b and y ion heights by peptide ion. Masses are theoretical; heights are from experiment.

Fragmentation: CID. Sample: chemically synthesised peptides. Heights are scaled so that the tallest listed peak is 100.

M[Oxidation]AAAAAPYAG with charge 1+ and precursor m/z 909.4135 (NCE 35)
1. m/z=407.193, I=34 y4
2. m/z=432.191, I=10 b5
3. m/z=478.230, I=17 y5
4. m/z=503.228, I=81 b6
5. m/z=549.267, I=4 y6
6. m/z=600.281, I=3 b7
7. m/z=620.304, I=4 y7
8. m/z=691.341, I=8 y8
9. m/z=762.378, I=1 y9
10. m/z=763.344, I=37 b8
11. m/z=834.381, I=100 b9

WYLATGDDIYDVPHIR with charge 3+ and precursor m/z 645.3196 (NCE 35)
1. m/z=261.661, I=3 y4++
2. m/z=288.203, I=2 y2
3. m/z=311.195, I=2 y5++
4. m/z=350.150, I=23 b2
5. m/z=368.709, I=1 y6++
6. m/z=450.240, I=4 y7++
7. m/z=463.234, I=11 b3
8. m/z=506.782, I=3 y8++
9. m/z=522.315, I=28 y4
10. m/z=534.271, I=6 b4
11. m/z=564.296, I=4 y9++
12. m/z=621.383, I=9 y5
13. m/z=635.319, I=3 b5
14. m/z=650.320, I=6 y11++
15. m/z=700.844, I=28 y12++
16. m/z=736.410, I=50 y6
17. m/z=792.904, I=100 y14++
18. m/z=874.436, I=9 y15++
19. m/z=880.420, I=2 b15++
20. m/z=899.473, I=6 y7
21. m/z=922.394, I=2 b8
22. m/z=1035.478, I=2 b9
23. m/z=1313.568, I=2 b11

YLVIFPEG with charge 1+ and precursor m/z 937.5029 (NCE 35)
1. m/z=277.155, I=2 b2
2. m/z=302.135, I=17 y3
3. m/z=376.223, I=7 b3
4. m/z=449.203, I=26 y4
5. m/z=489.307, I=8 b4
6. m/z=562.287, I=10 y5
7. m/z=636.376, I=100 b5
8. m/z=661.356, I=3 y6
9. m/z=733.428, I=7 b6
10. m/z=862.471, I=9 b7

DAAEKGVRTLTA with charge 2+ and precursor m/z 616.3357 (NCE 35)
1. m/z=187.071, I=8 b2
2. m/z=191.103, I=2 y2
3. m/z=258.108, I=15 b3
4. m/z=359.216, I=4 y7++
5. m/z=387.151, I=14 b4
6. m/z=405.234, I=2 y4
7. m/z=414.222, I=8 b8++
8. m/z=423.264, I=12 y8++
9. m/z=464.746, I=6 b9++
10. m/z=487.785, I=6 y9++
11. m/z=515.246, I=6 b5
12. m/z=521.288, I=20 b10++
13. m/z=523.304, I=37 y10++
14. m/z=558.822, I=77 y11++
15. m/z=561.336, I=22 y5
16. m/z=572.267, I=74 b6
17. m/z=660.404, I=11 y6
18. m/z=671.336, I=8 b7
19. m/z=717.425, I=100 y7
20. m/z=827.437, I=10 b8
21. m/z=845.520, I=37 y8
22. m/z=928.485, I=3 b9
23. m/z=974.563, I=10 y9
24. m/z=1041.569, I=6 b10
25. m/z=1045.600, I=3 y10